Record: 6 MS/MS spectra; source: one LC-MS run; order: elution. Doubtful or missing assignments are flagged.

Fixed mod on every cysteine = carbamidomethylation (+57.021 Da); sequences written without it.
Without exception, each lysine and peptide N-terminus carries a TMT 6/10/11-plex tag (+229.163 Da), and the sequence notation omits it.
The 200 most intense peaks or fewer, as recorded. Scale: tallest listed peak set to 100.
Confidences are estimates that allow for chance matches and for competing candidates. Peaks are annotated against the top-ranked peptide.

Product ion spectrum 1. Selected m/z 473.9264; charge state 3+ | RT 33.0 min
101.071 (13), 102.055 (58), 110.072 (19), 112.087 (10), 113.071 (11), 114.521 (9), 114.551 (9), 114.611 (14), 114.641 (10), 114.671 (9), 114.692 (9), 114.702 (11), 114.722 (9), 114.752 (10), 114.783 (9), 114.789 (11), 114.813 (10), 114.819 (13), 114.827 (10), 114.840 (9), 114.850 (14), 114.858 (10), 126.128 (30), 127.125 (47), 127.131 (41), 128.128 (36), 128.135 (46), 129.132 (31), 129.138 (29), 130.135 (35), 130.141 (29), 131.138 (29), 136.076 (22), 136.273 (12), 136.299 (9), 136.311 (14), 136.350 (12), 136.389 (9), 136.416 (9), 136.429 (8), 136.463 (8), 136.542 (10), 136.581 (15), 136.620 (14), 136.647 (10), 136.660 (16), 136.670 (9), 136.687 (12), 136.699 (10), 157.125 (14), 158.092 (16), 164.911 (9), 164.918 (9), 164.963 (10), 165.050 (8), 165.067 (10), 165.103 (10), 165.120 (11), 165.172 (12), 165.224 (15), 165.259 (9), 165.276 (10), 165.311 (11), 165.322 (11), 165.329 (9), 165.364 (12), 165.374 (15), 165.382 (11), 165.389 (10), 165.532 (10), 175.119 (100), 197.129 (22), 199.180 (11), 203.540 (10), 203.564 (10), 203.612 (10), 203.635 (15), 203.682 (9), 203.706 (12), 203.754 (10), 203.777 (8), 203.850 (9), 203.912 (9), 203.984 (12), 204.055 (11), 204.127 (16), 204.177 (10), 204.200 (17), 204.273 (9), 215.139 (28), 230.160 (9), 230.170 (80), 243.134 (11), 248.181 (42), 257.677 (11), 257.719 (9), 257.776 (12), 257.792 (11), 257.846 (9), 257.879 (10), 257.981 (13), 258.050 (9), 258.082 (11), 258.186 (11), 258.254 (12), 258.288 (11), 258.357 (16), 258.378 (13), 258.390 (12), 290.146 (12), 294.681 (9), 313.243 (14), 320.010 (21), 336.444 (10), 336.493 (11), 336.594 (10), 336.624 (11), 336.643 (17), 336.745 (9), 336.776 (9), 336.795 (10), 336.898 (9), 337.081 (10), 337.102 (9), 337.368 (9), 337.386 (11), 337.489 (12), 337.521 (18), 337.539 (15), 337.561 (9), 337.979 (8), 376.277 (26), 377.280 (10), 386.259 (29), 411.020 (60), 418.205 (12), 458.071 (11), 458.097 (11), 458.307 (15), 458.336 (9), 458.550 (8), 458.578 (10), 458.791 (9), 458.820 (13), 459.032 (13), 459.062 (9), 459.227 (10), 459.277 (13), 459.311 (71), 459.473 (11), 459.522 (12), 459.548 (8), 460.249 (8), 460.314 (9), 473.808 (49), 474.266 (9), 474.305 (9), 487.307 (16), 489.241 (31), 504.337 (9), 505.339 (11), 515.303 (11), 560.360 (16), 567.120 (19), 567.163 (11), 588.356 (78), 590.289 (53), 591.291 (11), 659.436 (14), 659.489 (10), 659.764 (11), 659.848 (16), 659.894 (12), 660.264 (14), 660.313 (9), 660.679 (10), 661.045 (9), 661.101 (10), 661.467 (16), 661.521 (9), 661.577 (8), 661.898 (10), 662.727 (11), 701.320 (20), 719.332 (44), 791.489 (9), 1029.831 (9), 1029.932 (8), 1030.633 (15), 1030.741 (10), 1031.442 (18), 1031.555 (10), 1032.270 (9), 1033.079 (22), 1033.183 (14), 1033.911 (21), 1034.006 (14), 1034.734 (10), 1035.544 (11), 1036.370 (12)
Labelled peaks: none
Best candidate: none found
Measured neutral mass: 1418.757 Da

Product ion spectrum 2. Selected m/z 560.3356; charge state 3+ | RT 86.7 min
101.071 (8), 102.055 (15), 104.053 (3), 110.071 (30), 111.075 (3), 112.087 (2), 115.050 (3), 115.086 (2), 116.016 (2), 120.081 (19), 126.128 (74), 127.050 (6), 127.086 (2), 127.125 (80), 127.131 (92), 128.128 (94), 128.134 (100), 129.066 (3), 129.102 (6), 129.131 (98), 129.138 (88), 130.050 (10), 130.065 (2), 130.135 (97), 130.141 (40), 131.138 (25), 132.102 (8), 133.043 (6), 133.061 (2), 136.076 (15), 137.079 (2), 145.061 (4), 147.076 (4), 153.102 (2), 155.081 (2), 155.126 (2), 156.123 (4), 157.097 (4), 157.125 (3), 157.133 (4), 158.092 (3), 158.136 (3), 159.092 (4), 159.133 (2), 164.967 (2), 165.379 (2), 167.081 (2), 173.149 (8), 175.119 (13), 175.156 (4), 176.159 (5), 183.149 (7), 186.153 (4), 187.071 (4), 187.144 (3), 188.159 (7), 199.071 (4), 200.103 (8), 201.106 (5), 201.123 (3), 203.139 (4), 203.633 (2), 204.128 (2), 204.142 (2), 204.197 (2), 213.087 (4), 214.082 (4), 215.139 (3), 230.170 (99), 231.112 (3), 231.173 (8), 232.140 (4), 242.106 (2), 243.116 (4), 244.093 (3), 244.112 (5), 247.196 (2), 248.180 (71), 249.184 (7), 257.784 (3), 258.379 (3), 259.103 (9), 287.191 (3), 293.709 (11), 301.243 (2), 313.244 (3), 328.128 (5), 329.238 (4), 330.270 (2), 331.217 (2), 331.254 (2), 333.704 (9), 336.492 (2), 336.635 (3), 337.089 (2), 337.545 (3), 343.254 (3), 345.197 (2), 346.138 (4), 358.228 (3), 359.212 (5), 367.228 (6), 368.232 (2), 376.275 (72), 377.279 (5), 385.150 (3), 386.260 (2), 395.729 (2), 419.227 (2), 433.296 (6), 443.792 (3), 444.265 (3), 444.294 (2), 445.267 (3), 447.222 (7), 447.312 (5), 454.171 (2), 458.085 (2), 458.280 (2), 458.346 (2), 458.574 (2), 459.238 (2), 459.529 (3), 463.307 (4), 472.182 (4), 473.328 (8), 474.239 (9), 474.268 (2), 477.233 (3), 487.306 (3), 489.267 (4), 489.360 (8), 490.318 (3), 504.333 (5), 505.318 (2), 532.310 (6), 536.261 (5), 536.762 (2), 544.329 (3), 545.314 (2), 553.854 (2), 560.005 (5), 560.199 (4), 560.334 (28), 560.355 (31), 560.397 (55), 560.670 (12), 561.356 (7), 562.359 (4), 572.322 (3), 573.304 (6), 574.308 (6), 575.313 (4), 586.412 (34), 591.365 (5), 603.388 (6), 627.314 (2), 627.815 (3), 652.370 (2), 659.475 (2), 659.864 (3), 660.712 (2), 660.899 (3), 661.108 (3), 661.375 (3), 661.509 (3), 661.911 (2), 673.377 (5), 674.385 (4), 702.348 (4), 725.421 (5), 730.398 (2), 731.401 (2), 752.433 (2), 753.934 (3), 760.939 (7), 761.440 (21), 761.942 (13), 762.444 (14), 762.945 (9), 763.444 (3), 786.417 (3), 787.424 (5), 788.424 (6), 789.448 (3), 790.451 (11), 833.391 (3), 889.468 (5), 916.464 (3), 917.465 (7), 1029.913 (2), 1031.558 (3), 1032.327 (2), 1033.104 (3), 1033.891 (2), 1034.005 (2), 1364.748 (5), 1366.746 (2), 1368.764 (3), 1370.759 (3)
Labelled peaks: immonium E 102.055; immonium M 104.053; reporter ion 126.128; reporter ion 127.125; reporter ion 127.131; reporter ion 128.128; reporter ion 128.134; reporter ion 129.131; reporter ion 129.138; reporter ion 130.135; reporter ion 130.141; reporter ion 131.138; intact tag 230.170; intact tag M+1 231.173; a1 331.217; b1 359.212; y1 376.275; y1 M+1 377.279; b2 474.239; a3 545.314; y5++ 553.854; p+++ 560.334; p+++ M+1 560.670; b3 573.304; y6++ 603.388; b7++ 652.370; y7++ 660.899; b4 702.348; b5 833.391
Best candidate: EDVEMLKK (40%)
Measured neutral mass: 1677.985 Da

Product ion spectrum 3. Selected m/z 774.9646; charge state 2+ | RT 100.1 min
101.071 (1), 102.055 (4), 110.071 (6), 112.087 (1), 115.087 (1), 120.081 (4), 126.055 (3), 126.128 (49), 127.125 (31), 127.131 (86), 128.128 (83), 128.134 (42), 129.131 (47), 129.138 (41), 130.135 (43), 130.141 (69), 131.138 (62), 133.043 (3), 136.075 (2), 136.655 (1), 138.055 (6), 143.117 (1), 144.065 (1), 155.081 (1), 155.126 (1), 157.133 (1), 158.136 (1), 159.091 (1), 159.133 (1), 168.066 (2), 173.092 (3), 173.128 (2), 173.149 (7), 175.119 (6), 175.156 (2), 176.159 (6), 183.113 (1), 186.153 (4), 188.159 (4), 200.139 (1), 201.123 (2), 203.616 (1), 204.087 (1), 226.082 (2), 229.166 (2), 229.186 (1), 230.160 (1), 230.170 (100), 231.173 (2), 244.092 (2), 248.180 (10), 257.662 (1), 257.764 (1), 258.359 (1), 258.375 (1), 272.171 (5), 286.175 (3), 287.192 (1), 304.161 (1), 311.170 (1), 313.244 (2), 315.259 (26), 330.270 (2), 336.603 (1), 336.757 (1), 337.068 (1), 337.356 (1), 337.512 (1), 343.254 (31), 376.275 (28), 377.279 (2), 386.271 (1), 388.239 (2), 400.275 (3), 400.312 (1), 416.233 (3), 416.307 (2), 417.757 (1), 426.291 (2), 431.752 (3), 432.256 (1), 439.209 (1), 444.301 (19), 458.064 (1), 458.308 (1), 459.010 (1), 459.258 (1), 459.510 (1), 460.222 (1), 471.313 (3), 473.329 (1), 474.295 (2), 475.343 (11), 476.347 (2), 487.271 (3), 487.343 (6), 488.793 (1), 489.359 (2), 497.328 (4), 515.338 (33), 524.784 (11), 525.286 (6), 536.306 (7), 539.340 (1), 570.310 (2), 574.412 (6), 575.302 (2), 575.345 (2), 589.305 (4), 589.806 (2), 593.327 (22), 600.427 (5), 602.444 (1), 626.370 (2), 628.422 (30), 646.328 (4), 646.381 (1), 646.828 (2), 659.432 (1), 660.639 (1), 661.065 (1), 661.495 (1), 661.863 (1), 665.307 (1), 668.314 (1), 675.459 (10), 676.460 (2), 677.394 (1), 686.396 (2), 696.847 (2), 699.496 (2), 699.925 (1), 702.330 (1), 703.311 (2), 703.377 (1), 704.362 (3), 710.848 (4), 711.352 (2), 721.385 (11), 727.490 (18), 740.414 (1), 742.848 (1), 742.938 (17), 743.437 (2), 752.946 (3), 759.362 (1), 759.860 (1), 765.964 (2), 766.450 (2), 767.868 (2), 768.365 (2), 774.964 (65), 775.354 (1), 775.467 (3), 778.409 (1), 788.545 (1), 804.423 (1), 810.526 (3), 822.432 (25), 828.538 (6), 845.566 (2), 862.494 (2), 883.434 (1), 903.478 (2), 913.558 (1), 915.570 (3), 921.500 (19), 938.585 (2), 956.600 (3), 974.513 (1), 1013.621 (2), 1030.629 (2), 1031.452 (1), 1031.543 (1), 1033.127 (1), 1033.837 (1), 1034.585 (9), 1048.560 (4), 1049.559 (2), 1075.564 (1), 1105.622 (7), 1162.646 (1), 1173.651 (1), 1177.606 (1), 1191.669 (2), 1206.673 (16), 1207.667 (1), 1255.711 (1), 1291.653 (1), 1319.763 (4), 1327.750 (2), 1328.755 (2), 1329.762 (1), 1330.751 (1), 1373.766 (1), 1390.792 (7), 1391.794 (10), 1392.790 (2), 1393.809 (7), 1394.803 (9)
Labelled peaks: none
Best candidate: unknown
Measured neutral mass: 1547.915 Da

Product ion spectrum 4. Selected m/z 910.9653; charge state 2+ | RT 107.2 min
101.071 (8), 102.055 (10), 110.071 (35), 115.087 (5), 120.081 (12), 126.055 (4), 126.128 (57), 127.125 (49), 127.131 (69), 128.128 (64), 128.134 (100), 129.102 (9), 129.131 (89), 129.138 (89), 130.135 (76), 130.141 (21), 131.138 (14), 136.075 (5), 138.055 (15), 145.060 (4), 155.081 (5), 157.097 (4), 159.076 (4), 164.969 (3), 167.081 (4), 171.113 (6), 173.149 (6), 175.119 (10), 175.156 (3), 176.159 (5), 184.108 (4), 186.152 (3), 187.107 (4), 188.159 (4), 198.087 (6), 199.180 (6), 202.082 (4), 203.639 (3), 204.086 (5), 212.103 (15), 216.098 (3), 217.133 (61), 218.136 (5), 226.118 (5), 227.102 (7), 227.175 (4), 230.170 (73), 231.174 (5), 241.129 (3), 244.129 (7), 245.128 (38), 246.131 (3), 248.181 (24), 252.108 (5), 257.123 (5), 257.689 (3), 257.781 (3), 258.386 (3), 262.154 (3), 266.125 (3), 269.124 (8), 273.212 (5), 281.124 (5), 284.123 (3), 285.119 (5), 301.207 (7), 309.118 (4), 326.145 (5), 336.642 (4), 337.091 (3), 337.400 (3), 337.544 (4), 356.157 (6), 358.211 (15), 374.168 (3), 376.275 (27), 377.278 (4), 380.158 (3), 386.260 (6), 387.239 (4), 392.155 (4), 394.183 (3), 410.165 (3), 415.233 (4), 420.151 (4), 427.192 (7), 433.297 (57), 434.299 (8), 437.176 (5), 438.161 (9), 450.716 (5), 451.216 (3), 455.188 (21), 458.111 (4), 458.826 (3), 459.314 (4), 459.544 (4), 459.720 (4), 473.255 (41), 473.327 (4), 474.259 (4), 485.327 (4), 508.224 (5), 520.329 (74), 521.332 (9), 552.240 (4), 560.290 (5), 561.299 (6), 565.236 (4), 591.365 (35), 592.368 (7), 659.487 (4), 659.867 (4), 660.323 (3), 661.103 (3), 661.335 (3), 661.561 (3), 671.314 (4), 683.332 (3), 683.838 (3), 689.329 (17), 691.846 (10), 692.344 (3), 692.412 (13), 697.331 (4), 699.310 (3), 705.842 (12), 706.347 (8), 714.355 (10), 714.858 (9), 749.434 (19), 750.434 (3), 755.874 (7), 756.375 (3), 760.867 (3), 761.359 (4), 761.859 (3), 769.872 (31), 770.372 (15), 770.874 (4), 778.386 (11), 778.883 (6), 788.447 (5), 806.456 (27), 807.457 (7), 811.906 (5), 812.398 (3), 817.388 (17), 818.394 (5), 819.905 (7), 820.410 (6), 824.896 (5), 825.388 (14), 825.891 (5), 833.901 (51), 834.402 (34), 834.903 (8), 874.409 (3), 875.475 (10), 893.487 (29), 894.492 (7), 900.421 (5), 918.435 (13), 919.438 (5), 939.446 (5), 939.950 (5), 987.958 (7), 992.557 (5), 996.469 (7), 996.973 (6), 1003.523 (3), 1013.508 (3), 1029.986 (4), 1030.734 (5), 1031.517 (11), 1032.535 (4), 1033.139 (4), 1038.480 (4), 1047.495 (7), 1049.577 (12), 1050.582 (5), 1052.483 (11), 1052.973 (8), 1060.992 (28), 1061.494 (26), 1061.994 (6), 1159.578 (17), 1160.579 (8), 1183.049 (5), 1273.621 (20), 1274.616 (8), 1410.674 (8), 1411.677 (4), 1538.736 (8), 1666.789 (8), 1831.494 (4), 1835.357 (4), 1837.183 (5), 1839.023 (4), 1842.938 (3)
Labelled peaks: none
Best candidate: unidentified
Measured neutral mass: 1819.916 Da

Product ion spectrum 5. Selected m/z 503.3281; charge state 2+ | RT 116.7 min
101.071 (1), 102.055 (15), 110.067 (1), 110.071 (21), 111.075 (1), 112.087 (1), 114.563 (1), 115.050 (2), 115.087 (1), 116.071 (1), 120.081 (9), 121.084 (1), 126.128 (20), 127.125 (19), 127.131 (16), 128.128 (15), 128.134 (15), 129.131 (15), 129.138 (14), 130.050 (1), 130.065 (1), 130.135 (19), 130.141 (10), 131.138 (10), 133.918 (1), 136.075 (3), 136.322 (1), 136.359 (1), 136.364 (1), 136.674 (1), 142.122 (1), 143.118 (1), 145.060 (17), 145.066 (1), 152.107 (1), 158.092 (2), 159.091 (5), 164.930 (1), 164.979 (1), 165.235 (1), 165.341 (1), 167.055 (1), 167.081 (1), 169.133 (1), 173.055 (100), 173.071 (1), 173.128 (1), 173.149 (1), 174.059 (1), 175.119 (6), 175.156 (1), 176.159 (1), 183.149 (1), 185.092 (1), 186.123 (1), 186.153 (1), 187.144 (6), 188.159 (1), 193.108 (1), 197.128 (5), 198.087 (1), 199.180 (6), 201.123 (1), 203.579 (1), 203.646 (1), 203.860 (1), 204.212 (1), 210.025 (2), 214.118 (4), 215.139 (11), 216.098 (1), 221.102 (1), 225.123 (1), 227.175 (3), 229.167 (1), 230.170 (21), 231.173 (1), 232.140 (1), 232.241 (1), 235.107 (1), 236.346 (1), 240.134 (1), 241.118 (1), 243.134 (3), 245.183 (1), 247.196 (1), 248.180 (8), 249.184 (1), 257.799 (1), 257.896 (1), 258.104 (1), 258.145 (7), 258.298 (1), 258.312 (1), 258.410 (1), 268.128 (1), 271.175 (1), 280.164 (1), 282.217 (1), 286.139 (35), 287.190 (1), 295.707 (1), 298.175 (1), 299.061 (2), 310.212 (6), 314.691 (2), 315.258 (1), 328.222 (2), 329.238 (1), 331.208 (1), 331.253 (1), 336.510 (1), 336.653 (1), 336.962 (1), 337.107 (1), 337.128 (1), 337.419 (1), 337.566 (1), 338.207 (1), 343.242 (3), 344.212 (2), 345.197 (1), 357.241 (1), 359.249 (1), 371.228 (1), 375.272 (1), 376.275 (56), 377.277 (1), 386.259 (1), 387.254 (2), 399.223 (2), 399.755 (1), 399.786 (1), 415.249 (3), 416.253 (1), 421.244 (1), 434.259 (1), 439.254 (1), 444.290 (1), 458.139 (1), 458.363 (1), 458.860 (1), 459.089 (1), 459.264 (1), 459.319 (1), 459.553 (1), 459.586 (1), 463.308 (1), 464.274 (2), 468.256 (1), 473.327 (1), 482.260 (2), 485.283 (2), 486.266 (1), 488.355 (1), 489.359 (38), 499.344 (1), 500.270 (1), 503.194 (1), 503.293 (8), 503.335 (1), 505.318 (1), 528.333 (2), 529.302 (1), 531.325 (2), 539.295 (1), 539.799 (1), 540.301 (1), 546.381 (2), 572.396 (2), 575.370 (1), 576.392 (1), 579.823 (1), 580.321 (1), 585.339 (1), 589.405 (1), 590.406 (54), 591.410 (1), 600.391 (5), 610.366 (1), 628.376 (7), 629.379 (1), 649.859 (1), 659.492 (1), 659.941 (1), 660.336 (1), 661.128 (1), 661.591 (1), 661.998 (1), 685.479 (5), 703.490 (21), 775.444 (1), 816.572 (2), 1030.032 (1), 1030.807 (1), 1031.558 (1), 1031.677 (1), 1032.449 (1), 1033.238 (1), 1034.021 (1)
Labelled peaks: none
Best candidate: not identified
Measured neutral mass: 1004.642 Da

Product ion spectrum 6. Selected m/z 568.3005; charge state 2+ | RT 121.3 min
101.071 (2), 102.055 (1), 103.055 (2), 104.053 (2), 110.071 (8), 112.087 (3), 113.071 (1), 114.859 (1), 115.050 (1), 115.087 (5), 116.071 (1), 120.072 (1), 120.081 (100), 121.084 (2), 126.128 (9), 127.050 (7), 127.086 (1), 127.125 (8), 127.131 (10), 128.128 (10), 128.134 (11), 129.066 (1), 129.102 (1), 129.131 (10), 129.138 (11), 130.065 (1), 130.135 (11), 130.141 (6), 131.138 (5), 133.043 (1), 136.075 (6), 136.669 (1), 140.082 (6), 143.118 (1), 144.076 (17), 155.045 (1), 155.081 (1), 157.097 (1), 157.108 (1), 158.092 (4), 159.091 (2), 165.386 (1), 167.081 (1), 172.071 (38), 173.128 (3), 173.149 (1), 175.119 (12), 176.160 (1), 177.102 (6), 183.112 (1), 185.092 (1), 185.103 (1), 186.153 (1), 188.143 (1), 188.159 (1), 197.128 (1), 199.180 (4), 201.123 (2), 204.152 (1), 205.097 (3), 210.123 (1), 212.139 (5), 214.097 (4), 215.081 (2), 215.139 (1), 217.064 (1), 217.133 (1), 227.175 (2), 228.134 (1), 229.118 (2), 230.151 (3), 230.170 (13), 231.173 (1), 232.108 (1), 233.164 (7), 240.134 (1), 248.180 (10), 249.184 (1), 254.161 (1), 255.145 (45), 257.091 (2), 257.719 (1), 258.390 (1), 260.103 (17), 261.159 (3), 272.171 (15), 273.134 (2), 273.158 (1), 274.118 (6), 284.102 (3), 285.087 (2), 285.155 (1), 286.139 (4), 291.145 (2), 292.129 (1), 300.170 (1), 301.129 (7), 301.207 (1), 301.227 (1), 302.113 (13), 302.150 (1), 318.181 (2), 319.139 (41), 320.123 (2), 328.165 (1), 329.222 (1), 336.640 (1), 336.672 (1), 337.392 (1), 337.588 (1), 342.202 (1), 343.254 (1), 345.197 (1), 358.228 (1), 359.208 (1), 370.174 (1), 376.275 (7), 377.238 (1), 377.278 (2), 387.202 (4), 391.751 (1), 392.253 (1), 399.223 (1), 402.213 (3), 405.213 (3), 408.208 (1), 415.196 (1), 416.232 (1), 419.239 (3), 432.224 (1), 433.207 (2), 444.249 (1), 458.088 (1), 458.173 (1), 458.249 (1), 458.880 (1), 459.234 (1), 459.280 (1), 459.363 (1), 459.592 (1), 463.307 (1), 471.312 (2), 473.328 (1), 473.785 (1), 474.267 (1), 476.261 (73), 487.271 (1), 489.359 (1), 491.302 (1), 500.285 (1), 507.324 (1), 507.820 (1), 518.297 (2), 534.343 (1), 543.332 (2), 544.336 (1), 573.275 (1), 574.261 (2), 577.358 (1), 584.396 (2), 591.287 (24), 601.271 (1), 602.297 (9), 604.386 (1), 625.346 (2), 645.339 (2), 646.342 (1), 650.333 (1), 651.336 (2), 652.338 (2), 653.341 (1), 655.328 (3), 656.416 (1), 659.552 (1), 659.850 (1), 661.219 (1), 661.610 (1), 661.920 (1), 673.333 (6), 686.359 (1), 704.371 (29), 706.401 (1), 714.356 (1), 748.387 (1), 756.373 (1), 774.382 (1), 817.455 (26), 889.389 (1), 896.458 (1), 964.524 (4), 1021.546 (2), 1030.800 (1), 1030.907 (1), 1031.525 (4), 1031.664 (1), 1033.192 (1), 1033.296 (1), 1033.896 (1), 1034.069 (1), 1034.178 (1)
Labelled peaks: none
Best candidate: no confident match
Measured neutral mass: 1134.586 Da

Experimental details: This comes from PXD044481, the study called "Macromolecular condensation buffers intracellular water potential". Taxonomy: Mus musculus. Experimental condition: material: primary lung fibroblasts; tmt channels: control, hypoosmotic, hyperosmotic, low temperature, high temperature (duplicates) mixed in one run. The protease used was trypsin. Fragmentation: HCD; instrument: Q Exactive.